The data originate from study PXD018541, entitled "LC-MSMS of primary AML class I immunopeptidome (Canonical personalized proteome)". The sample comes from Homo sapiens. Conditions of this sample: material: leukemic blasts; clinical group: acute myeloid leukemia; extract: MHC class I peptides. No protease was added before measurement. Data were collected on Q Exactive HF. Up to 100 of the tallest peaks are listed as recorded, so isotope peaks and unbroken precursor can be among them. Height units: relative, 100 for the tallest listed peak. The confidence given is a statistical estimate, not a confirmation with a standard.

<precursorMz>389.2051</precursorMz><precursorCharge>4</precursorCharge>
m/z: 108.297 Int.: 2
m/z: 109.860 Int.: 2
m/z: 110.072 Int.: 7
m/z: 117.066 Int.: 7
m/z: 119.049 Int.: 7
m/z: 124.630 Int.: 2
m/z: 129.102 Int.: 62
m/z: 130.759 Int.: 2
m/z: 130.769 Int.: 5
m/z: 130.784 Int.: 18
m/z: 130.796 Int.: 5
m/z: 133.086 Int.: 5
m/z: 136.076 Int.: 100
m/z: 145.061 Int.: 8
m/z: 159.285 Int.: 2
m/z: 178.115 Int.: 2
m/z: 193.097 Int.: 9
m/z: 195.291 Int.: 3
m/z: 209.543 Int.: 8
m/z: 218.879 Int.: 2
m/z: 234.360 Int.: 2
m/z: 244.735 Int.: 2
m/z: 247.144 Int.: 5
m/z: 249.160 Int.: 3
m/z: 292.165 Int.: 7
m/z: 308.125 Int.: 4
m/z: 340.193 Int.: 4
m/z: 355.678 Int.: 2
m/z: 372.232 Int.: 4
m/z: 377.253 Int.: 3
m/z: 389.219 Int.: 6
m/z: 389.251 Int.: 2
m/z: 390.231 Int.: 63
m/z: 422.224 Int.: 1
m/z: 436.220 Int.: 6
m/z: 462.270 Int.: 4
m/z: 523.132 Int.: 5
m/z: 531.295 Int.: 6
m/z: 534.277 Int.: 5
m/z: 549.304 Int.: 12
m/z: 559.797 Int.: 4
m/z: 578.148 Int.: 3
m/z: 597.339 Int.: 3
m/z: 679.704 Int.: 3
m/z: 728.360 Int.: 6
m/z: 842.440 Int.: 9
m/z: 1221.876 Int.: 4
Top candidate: SGYKIYPGHGRRY, probability 90%
Modifications: none; Theoretical neutral mass: 1552.7899 Da; Precursor error: +0.9 ppm; Intensity explained: 42%; Bonds covered: 5 of 12; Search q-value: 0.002; Precursor neutral mass: 1552.791 Da
Peaks accounted for:
- imm H, 110.072
- a(2), 117.066
- imm Y, 136.076
- b(2), 145.061
- int YK, 292.165
- b(3), 308.125
- b(4), 436.220
- int GYKI, 462.270
- b(5)-18, 531.295
- y(4)-17, 534.277
- b(5), 549.304
- y(9)(2+), 559.797
- y(6)-17, 728.360
- y(7), 842.440